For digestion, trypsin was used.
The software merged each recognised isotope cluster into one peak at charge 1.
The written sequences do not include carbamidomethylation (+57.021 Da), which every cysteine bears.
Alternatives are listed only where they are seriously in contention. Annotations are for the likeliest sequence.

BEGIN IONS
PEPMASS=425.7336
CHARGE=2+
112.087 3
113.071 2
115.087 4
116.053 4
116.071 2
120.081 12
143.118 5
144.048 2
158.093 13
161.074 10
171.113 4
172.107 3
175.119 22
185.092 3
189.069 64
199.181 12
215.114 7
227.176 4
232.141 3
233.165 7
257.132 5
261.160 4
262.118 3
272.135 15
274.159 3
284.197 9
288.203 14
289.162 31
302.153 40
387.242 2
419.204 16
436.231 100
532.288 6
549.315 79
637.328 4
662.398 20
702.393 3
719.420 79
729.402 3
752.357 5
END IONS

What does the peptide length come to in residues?
The peptide is 8 residues long.

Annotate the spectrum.
112.087 -> Imm-R-NH3 | 120.081 -> Imm-F | 143.118 -> internal GL-CO | 158.093 -> y(1)-NH3 | 161.074 -> a(2) | 171.113 -> internal GL | 175.119 -> y(1) | 189.069 -> b(2) | 199.181 -> internal LL-CO | 215.114 -> y(2)-NH3 | 227.176 -> internal LL | 232.141 -> y(2) | 233.165 -> internal LF-CO | 261.160 -> internal LF | 262.118 -> internal FGG | 272.135 -> y(3)-NH3 | 274.159 -> a(3) | 284.197 -> internal GLL | 289.162 -> y(3) | 302.153 -> b(3) | 419.204 -> y(4)-NH3 | 436.231 -> y(4) | 532.288 -> y(5)-NH3 | 549.315 -> y(5) | 662.398 -> y(6) | 702.393 -> y(7)-NH3 | 719.420 -> y(7)

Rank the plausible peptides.
1) MGLLFGGR (confidence 0.99)

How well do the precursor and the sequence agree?
Using the theoretical m/z of 425.7338, one obtains an error of -0.5 ppm.

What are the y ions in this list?
y1, y2, y3, y4, y5, y6 and y7.

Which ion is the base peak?
Assignment for m/z 436.231: y(4), i.e. the last 4 residues (FGGR), charge 1+.

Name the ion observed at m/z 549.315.
The peak at m/z 549.315 comes from y(5), that is, the last 5 residues (LFGGR), charge 1+.